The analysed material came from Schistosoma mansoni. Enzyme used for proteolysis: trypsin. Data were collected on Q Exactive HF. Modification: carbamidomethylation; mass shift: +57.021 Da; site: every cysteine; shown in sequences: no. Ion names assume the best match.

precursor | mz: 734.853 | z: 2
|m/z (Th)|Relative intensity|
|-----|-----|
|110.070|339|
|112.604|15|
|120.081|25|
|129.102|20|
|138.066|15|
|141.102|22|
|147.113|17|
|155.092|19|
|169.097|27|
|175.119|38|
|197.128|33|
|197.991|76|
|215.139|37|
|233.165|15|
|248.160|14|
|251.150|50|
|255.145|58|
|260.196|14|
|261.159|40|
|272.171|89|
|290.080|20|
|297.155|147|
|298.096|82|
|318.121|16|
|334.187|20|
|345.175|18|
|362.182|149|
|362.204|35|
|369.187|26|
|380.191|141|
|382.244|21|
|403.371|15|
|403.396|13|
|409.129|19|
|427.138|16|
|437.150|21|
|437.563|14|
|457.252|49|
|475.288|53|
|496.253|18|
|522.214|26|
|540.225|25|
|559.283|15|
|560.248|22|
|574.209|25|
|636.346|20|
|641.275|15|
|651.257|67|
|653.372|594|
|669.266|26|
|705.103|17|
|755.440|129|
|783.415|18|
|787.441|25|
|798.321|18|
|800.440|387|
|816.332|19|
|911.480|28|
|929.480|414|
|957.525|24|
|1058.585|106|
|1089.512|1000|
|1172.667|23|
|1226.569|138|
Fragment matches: {"110.070": "Imm-H", "120.081": "Imm-F", "175.119": "y1", "197.128": "internal-PV", "215.139": "a2", "251.150": "internal-LH", "255.145": "y2-NH3", "272.171": "y2", "290.080": "internal-CE", "298.096": "internal-HC", "362.182": "b3-H2O", "369.187": "y3-NH3", "380.191": "b3", "409.129": "internal-HCE-H2O", "427.138": "internal-HCE", "437.150": "internal-CEF", "457.252": "y4", "522.214": "b4-H2O", "540.225": "b4", "574.209": "internal-HCEF", "636.346": "y6-NH3", "651.257": "b5-H2O", "653.372": "y6", "669.266": "b5", "783.415": "y7-NH3", "798.321": "b6-H2O", "800.440": "y7", "816.332": "b6", "911.480": "y8-H2O", "929.480": "y8", "1089.512": "y9", "1226.569": "y10"}
Peptide candidates:
1. ELHCEFPVANPR | 0.99
Chemical formula: C64H97N19O19S | Calculated mass: 1467.6929 Da | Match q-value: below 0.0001 | Precursor neutral mass: 1467.691 Da